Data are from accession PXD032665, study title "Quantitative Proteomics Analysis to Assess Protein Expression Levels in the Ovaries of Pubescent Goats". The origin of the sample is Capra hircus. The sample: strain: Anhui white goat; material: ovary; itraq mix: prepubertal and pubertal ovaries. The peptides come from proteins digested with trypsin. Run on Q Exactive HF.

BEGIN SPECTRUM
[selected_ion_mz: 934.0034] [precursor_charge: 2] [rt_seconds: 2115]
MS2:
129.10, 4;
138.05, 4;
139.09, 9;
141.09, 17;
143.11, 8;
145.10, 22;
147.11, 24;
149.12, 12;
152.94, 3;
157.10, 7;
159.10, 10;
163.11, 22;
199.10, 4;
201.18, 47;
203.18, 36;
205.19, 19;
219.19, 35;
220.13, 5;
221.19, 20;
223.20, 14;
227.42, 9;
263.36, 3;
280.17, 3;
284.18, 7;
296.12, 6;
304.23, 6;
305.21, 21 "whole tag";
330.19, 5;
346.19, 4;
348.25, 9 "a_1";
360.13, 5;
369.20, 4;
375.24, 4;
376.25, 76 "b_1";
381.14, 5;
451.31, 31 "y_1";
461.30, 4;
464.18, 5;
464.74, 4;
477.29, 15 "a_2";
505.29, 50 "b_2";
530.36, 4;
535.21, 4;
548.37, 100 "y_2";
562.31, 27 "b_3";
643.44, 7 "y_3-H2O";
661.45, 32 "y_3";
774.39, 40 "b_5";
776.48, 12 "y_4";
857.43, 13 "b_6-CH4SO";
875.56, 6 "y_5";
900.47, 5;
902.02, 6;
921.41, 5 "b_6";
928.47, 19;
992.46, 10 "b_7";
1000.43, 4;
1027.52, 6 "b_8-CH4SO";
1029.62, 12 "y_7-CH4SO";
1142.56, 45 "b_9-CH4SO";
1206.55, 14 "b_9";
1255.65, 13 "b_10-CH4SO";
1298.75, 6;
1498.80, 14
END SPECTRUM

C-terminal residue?
K, lysine.

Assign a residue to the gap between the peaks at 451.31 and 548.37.
A difference of 97.06 is observed; it matches proline (P), residue mass 97.05.

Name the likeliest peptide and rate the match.
[iTRAQ8plex]-AEGPDM[Oxidation]AVDLPK[iTRAQ8plex]
Estimated probability: 0.99
Lower-ranked matches: none

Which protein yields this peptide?
AHNAK nucleoprotein (AHNAK, A0A452EQJ4), residues 3106 to 3117 (other genes whose proteins hold it: 1).

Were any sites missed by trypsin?
There are none.

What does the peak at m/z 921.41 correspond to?
The peak at m/z 921.41 is the ion b_6, which here means the first 6 residues (AEGPDM), charge 1+.

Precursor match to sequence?
From the calculated m/z, 934.0082, an error of -5.1 ppm follows.